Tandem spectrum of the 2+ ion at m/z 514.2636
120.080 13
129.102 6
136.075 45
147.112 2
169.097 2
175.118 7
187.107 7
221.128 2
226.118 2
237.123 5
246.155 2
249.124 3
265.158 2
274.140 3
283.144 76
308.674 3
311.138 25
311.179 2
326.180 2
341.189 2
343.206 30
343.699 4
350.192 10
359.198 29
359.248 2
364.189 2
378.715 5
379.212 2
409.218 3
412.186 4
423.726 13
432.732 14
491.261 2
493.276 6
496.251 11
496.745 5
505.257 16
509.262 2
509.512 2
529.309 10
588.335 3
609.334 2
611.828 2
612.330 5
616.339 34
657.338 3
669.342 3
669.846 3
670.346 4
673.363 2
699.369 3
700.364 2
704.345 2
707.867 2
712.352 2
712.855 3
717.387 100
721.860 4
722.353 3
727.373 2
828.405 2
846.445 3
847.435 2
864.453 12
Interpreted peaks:
mz,ion
175.118,y1 +R
246.155,y2 +A
343.206,y3 +P
529.309,y4 +K[Carboxymethyl]
265.158,y4++
616.339,y5 +S
308.674,y5++
717.387,y6 +T
359.198,y6++
864.453,y7 +F
432.732,y7++
311.138,b2 +YF
412.186,b3 +T
326.180,y3-NH3
700.364,y6-NH3
350.192,y6-H2O++
846.445,y7-H2O
847.435,y7-NH3
423.726,y7-H2O++
283.144,a2
505.257,p-H2O++
169.097,int. PA
221.128,int. FT-CO
249.124,int. FT
274.140,int. SK[Carboxymethyl]
120.080,Imm-F
136.075,Imm-Y
What it could be:
1. YFTSK[Carboxymethyl]PAR: 75%
Observed mass: 1026.513 Da

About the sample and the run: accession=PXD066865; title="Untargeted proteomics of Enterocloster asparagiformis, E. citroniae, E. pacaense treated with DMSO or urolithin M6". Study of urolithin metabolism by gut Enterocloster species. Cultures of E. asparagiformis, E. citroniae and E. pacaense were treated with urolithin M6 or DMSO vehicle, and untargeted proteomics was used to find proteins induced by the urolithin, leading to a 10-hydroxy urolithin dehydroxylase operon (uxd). Conditions of this sample: material: cell lysate; treatment: vehicle (DMSO); time: 4 h. Protease for the digest: trypsin. Analysis was carried out on Orbitrap Fusion.